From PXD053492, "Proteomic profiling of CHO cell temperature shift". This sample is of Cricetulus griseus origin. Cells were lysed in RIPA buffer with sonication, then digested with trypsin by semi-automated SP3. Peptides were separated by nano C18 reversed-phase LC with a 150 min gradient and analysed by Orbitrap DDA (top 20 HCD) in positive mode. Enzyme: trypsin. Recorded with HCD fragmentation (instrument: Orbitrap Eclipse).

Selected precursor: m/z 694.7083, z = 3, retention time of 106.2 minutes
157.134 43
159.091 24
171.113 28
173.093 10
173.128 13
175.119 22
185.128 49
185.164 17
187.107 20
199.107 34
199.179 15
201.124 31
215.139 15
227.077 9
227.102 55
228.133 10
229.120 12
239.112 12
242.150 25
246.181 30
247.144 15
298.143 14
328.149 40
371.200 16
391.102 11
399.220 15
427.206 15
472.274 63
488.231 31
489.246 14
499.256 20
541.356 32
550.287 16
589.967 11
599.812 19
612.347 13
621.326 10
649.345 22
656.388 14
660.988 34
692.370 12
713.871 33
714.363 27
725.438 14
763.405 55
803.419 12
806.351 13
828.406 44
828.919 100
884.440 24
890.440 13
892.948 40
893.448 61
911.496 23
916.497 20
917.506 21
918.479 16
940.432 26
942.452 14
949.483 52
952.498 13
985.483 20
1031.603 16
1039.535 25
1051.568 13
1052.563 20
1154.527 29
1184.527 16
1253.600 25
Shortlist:
#1 ALLQMVEVVGAAEDDPLRR, probability 90%
Modifications: none
Formula: C89H152N26O29S
Mass error: +4.4 ppm
Backbone bonds with an ion: 10 of 18
Precursor neutral mass: 2081.103 Da
Residues whose order the peaks leave open: A1-L2, G10-D15, P16-R18
Peaks accounted for:
m/z 157.134: a2
m/z 175.119: y1
m/z 185.128: b2
m/z 228.133: VGA internal
m/z 541.356: y4
m/z 550.287: y10++
m/z 599.812: y11++
m/z 649.345: y12++
m/z 656.388: b6
m/z 713.871: y13++
m/z 763.405: y14++
m/z 828.919: y15++
m/z 884.440: y16-NH3++
m/z 892.948: y16++
m/z 893.448: y16++ isotope
m/z 949.483: y17++